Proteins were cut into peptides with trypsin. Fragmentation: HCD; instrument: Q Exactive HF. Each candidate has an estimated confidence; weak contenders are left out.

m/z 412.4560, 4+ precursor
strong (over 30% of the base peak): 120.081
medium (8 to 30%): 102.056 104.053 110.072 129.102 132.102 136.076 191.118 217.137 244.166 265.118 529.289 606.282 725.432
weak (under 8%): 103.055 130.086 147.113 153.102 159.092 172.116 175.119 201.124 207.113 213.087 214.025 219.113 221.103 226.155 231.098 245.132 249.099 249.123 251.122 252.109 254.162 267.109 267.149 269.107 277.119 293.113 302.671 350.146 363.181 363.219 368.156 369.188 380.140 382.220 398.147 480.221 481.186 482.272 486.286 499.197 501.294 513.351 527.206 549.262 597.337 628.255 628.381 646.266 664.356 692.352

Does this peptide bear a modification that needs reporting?
No, nothing to report.

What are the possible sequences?
TEHMFFDPERIPK (99%)

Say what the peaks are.
mz,ion
147.113,y1 +K
244.166,y2 +P
513.351,y4 +RI
231.098,b2 +TE
368.156,b3 +H
499.197,b4 +M
646.266,b5 +F
129.102,y1-18
130.086,y1-17
226.155,y2-18
213.087,b2-18
350.146,b3-18
481.186,b4-18
628.255,b5-18
380.140,internal EHM-18
398.147,internal EHM
102.056,immonium E
104.053,immonium M
110.072,immonium H
120.081,immonium F

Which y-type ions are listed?
y1, y2 and y4.

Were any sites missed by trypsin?
The missed-cleavage count is 1, with no cut after R10.

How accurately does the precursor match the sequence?
Theoretical m/z = 412.4553, thus error = +1.6 ppm.